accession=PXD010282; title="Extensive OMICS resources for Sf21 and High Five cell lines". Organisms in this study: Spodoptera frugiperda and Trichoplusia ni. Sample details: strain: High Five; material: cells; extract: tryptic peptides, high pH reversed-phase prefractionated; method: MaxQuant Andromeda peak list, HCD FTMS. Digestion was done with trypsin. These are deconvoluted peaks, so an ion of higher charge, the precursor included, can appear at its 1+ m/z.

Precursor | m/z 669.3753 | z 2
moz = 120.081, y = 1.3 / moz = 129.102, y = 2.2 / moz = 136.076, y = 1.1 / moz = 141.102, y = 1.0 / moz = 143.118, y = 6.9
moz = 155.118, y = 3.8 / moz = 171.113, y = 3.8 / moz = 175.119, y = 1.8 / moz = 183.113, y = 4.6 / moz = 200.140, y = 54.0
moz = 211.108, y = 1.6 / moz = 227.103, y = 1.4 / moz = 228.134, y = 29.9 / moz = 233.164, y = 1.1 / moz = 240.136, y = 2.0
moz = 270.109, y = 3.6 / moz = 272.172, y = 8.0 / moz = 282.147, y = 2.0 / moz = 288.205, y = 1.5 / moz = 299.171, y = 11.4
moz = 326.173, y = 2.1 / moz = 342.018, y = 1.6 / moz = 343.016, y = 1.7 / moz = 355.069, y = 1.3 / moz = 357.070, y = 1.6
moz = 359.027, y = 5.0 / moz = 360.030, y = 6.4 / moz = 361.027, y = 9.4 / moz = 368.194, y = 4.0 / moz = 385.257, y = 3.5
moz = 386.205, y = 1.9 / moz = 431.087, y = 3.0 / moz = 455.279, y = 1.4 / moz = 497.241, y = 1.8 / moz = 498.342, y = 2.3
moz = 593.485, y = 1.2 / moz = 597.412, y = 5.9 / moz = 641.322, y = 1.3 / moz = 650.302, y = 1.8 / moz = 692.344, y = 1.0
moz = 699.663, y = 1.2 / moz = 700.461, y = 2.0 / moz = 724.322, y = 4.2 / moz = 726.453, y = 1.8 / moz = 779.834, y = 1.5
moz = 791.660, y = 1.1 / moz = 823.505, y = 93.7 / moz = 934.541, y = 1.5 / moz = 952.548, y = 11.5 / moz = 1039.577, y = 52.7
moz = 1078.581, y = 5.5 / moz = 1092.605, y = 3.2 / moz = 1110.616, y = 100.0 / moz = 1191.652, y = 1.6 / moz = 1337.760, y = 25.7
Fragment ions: y1 (175.12); a2 (200.14); b2-NH3 (211.11); int EP (227.10); b2 (228.13); y2 (272.17); b3-NH3 (282.15); b3 (299.17); int PEV (326.17); b4-H2O (368.19); y3 (385.26); b4 (386.21); b5-H2O (497.24); y4 (498.34); y5 (597.41); b7-NH3 (724.32); y6 (726.45); y7 (823.51); y8-H2O (934.54); y8 (952.55); y9 (1039.58); y10-H2O (1092.61); y10 (1110.62)
Putative peptide: NIASEPEVIIPR
Conf.: 99%
Other contenders: n/a
Mods: none | Molecular formula: C59H100N16O19 | Theoretical neutral mass: 1336.7351 Da | Matched intensity: 79% | Cleavages seen: 10 of 11 | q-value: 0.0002 | Protein: Uncharacterized protein LOC113502899 isoform X1 (LOC113502899, A0A7E5WI57) | Measured neutral mass: 1336.736 Da